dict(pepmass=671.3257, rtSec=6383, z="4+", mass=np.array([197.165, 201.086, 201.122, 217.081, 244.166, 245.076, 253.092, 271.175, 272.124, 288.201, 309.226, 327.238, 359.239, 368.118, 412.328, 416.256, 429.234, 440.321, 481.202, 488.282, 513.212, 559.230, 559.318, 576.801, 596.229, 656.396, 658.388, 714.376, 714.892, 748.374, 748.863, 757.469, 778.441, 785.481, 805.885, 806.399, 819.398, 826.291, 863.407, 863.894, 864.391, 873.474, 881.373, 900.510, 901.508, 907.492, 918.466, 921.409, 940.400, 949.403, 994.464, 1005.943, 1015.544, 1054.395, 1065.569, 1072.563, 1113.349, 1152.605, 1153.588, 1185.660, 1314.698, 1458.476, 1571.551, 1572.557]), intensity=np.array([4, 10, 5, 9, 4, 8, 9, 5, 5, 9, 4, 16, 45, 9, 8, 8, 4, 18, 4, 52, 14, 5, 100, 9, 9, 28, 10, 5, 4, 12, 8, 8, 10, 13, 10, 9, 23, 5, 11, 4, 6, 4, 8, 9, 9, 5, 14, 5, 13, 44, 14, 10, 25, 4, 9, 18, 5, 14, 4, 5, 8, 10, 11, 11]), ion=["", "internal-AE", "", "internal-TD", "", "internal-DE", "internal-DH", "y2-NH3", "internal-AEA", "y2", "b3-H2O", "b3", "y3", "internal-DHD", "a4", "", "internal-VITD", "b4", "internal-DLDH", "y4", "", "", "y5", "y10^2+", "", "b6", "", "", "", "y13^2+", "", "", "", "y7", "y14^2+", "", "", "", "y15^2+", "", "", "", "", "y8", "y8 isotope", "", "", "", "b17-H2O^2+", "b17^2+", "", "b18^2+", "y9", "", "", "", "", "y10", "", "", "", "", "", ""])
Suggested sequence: KVVITDEGDDDDLDHDDLLAEAIR (confidence 99%)
Mods: none
Calculated monoisotopic mass: 2681.2668 Da
Error: +2.6 ppm
Backbone bonds with an ion: 15 of 23
Protein: Protein 4.1 homolog,Cytoskeletal protein 4.1,Band 4.1-like protein 1,Band 4.1-like protein 2,Protein 4.1,Band 4.1-like protein 3 (MEDL_32026, A0A8S3SC82)
Precursor neutral mass: 2681.274 Da
Stretches of unproven order: K1-V3, T5-D6, E7-D9, D12-D14, I23-R24
Likely co-fragmented peptide: DM(+15.99)HIPVGDLVVGDIC(+57.02)QVK, charge 3, m/z 671.00; its peaks: 513.212 is b4; 819.398 is y7; 918.466 is y8; 994.464 is b9

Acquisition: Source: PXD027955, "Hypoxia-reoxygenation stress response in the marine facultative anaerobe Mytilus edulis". Species of origin: Mytilus edulis. The sample: material: digestive gland mitochondria; extract: phosphoprotein enrichment; treatment: normoxic control. The proteins had been digested by trypsin. Measurements were performed with Q Exactive as the instrument.